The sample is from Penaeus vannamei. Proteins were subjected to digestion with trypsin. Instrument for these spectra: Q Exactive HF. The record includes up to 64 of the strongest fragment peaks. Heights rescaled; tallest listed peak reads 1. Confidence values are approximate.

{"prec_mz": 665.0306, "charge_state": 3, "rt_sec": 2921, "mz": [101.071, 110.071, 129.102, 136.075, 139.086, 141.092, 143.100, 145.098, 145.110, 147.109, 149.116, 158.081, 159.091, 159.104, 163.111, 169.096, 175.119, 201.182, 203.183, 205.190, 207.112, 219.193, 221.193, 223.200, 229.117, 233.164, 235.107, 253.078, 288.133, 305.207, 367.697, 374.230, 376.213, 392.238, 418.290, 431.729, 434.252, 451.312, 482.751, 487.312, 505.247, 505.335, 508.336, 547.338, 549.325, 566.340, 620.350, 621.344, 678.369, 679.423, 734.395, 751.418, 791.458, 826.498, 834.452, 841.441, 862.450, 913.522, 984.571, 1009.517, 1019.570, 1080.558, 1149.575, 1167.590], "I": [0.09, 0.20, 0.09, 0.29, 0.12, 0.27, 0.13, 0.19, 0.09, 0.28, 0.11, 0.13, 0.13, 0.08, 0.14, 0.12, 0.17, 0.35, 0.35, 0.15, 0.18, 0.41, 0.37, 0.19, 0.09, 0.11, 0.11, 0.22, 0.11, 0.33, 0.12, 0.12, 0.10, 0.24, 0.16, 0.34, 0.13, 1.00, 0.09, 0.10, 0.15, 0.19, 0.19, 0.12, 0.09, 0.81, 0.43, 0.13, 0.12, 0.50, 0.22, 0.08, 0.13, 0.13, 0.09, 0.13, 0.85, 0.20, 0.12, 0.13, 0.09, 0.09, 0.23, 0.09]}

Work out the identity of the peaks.
| m/z | ion |
|---|---|
| 101.071 | Q immonium |
| 207.112 | int. SF-28 |
| 229.117 | int. LN[+0.9840] |
| 235.107 | int. SF |
| 392.238 | b1 |
| 451.312 | y1 |
| 487.312 | b2-18 |
| 505.335 | b2 |
| 549.325 | y2-17 |
| 566.340 | y2 |
| 620.350 | b3 |
| 621.344 | y8-18^2+ |
| 678.369 | y9-18^2+ |
| 679.423 | y3 |
| 734.395 | b4 |
| 826.498 | y4 |
| 834.452 | a5 |
| 862.450 | b5 |
| 913.522 | y5 |
| 984.571 | y6 |
| 1009.517 | b6 |
| 1080.558 | b7 |
| 1149.575 | b8-18 |
| 1167.590 | b8 |

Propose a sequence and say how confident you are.
[+304.2054]-SLN[+0.9840]NQFASFIDK[+304.2054], probability 0.98

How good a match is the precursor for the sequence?
Referenced to the computed m/z of 665.0332, the error is -3.9 ppm.

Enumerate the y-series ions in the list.
y1, y2, y3, y4, y5 and y6.